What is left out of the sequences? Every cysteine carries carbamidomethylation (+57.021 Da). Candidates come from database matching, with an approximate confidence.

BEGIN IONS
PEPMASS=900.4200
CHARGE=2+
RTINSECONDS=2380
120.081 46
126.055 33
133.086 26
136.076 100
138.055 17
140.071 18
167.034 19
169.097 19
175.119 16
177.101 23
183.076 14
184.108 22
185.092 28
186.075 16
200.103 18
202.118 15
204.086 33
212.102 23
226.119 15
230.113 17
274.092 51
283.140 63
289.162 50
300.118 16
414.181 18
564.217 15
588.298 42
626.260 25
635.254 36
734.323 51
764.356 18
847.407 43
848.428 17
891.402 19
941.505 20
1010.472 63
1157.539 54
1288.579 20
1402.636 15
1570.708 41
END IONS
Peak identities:
imm. F 120.081
imm. Y 136.076
PA internal 169.097
y1 175.119
a2 202.118
b2-H2O 212.102
b2 230.113
PAN internal 283.140
y2 289.162
PANM internal 414.181
y4 564.217
b6-NH3 626.260
y5 635.254
y6 734.323
y7 847.407
prec-H2O++ 891.402
y8 1010.472
y9 1157.539
y10 1288.579
y13 1570.708
Candidate: QTPANMFYIVACDNR (0.90)
Mods: only the fixed ones
Mass error: +6.9 ppm
Backbone bonds with an ion: 10 of 14
Protein: Non-secretory ribonuclease (RNASE2, P10153)
Protein positions: 127-141
Neutral mass: 1798.825 Da
Order not fixed by the main ion series: Q1-T2, P3-N5, C12-D13

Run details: Sample: Homo sapiens. The sample: material: urine; clinical group: healthy; extract: protein fraction (ultrafiltration retentate, digested); fraction: fraction 3-5; method: LC-MS/MS, Q Exactive. Fragmentation was carried out by HCD.